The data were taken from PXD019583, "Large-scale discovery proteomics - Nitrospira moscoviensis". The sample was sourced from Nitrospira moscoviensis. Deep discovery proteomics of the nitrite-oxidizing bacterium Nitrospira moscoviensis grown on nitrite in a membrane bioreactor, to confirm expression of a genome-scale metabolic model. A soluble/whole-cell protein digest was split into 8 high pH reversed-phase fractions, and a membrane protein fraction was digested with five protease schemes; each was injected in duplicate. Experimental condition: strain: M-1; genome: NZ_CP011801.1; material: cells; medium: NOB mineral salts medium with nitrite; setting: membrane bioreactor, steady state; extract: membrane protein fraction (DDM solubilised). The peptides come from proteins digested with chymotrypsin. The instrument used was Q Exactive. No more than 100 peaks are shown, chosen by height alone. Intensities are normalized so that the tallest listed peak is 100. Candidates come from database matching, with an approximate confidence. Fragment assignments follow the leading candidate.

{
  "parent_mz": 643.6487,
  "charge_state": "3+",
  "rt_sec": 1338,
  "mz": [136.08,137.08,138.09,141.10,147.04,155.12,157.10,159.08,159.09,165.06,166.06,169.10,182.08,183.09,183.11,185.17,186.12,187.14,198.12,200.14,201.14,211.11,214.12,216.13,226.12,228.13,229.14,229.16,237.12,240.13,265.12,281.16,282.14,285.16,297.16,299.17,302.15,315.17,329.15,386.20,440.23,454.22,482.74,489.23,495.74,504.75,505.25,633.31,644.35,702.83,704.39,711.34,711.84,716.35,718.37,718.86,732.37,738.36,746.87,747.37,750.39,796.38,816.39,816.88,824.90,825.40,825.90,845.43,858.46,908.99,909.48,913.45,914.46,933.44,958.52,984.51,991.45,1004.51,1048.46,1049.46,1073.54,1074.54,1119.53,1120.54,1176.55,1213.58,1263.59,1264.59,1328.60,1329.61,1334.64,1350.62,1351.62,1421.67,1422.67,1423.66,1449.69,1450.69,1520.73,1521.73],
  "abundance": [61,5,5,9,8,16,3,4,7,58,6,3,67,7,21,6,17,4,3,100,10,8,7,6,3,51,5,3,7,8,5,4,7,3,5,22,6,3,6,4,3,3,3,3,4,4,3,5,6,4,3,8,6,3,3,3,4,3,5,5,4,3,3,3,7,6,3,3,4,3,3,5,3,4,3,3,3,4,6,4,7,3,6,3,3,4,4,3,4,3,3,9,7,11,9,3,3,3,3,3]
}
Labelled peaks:
ion	m/z
y1	182.08
y7	750.39
y8	913.45
y10	1213.58
y11	1328.60
b2	228.13
b3	299.17
b4	386.20
b7	716.35
b14 2+	796.38
b15 2+	824.90
b2-NH3	211.11
b3-H2O	281.16
b3-NH3	282.14
b15-NH3 2+	816.39
a2	200.14
internal GV	157.10
internal AS	159.08
internal SK-H2O	198.12
internal SK	216.13
internal QGV	285.16
immonium Y	136.08
immonium W	159.09
immonium Y 13C	137.08
y1 13C	183.09
a2 13C	201.14
b2 13C	229.14
b15-NH3 2+ 13C	816.88
b15 2+ 13C	825.40
b15 2+ 13C2	825.90
y8 13C	914.46
y11 13C	1329.61
Possible identities:
1. NLASSKDNWYRGAQGVY | high, 99%
PTMs: none; Molecular formula: C85H125N25O27; Monoisotopic mass: 1927.9177 Da; Precursor error: +3.4 ppm; Protein: Alginate export domain-containing protein (NITMOv2_4425, A0A0K2GIM6); Position in protein: 487-503; Species: Nitrospira moscoviensis
Probable second peptide in the scan: NVDLGRDHTLF (2+), giving b2 214.12, b3 329.15, y7 845.43, y8 958.52, y9 1073.54